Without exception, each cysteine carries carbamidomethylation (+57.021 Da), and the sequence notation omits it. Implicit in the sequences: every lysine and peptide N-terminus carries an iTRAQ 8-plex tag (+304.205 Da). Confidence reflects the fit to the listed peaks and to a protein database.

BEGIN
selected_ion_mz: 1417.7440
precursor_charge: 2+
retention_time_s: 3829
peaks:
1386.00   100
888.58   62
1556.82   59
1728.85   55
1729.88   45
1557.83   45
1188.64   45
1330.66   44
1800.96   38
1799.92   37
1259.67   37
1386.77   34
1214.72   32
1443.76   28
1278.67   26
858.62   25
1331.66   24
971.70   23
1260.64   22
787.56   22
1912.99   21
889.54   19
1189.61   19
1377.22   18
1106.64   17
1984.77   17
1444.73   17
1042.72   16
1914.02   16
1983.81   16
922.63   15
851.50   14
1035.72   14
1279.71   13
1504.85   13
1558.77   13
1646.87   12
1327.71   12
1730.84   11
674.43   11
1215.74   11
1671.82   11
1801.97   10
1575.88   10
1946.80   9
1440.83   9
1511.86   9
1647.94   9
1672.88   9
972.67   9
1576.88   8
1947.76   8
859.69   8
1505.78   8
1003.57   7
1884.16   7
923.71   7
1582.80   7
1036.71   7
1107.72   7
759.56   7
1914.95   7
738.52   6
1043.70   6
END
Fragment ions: 738.52: b4; 851.50: b5; 888.58: y7; 889.54: y7 13C; 922.63: b6; 923.71: b6 13C; 1003.57: y8; 1035.72: b7; 1036.71: b7 13C; 1106.64: b8; 1107.72: b8 13C; 1188.64: y10; 1189.61: y10 13C; 1259.67: y11; 1278.67: b10; 1279.71: b10 13C; 1330.66: y12; 1331.66: y12 13C; 1443.76: y13; 1444.73: y13 13C; 1504.85: b12; 1505.78: b12 13C; 1556.82: y14; 1557.83: y14 13C; 1575.88: b13; 1576.88: b13 13C; 1646.87: b14; 1647.94: b14 13C; 1671.82: y15; 1672.88: y15 13C; 1728.85: y16; 1729.88: y16 13C; 1799.92: y17; 1800.96: y17 13C; 1912.99: y18; 1914.02: y18 13C
Sequence: ATM(ox)NLALAGDILAAGQDAQCQLLR
Confidence: high, 99%
Not ruled out: none found
Modifications: oxidation on M3
Formula: C112[13C]7H204N35[15N]O39S2
Calculated mass: 2833.4733 Da
Mass error: +0.1 ppm
Intensity explained: 63%
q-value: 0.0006
Order not shown by the fragments: A1-N4, G15-Q16, A18-R24

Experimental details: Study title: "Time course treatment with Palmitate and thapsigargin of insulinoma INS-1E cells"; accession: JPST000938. The sample was prepared from Rattus rattus. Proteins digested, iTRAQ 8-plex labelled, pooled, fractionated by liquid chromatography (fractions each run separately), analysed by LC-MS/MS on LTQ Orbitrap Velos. Experimental condition: material: INS-1E insulinoma cells; strain: INS-1E. The digestion used trypsin. Note that the data were acquired on LTQ Orbitrap Velos with CID fragmentation. MS2 resolution: low (0.5 m/z tolerance).